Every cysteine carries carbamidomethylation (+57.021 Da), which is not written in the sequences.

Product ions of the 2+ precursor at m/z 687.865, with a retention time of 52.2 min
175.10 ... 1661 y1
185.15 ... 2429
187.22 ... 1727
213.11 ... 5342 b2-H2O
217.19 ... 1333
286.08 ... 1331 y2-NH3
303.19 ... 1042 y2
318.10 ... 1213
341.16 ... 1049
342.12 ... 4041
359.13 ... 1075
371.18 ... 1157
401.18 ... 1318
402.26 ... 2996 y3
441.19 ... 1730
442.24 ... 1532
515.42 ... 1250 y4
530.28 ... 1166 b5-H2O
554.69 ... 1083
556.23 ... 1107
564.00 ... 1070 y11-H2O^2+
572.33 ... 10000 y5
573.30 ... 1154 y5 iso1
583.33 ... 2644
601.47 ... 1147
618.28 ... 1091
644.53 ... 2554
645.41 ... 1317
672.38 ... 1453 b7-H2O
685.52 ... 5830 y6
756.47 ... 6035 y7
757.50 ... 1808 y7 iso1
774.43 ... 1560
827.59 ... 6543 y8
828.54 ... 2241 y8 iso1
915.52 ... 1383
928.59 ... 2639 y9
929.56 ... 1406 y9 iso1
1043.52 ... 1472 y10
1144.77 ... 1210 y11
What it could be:
1. ETTDTAALGLVQR 99%
Formula: C57H99N17O22
Monoisotopic mass: 1373.7151 Da
Explained intensity: 64%
Bond coverage: 11 of 12
Source protein: Sulfate adenylyltransferase subunit 1 (cysN, A9W4X1)
Residues: 420-432
Species: Methylorubrum extorquens
Observed mass: 1373.715 Da
Residues the ladder does not order: E1-T2

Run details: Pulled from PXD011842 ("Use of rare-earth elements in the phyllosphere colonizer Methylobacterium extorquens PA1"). Sample from Methylorubrum extorquens PA1. Cells lysed in 8 M urea by sonication, reduced with TCEP, alkylated with iodoacetamide, trypsin-digested, C18-desalted; nanoLC on a 50 cm EASY-Spray C18 column, Orbitrap Fusion DDA top-speed with HCD and ion-trap MS2. Recorded for this sample: strain: PA1; material: bacterial cells. The proteins were cleaved with trypsin. Measured on Orbitrap Fusion (HCD). Low-resolution MS/MS; allow 0.5 m/z on fragment masses.